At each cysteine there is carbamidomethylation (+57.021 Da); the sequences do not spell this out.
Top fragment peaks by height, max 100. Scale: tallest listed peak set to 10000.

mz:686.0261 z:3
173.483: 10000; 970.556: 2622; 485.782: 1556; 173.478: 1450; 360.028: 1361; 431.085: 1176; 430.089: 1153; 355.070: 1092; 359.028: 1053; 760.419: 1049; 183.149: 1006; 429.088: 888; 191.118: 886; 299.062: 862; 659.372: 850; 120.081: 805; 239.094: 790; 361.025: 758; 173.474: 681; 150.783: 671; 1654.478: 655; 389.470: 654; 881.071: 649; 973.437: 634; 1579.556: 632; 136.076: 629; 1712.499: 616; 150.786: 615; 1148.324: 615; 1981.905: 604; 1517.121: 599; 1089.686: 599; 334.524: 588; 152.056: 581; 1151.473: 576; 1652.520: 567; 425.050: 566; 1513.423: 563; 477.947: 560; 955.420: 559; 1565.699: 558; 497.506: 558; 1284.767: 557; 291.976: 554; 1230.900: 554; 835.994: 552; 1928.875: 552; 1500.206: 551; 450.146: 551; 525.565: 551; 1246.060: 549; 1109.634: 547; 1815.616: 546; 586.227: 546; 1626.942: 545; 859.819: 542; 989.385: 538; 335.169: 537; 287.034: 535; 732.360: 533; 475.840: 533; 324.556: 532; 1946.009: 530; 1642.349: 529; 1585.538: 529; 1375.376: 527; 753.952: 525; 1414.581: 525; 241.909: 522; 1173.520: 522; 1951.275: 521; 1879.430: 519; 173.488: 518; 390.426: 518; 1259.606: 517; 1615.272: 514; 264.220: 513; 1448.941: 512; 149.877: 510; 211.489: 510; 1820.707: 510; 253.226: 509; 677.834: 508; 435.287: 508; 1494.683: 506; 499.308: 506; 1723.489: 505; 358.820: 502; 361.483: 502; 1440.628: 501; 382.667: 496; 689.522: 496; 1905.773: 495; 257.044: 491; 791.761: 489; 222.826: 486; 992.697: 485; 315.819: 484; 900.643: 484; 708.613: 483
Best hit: AFTDLFDYLPLTGLVENK (uncertain)
Marked peaks: 120.081 F immonium, 136.076 Y immonium, 191.118 a2, 485.782 y9^2+, 659.372 y6, 760.419 y7, 955.420 b8-H2O, 970.556 y9, 973.437 b8

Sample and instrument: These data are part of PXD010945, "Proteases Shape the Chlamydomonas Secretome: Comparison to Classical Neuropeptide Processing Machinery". Taxonomy: Chlamydomonas reinhardtii. Sample details: material: soluble secretome of mating gametes; extract: SDS-PAGE gel slice, tryptic digest. Protease for the digest: trypsin. MS/MS on Orbitrap Fusion, fragmentation by HCD.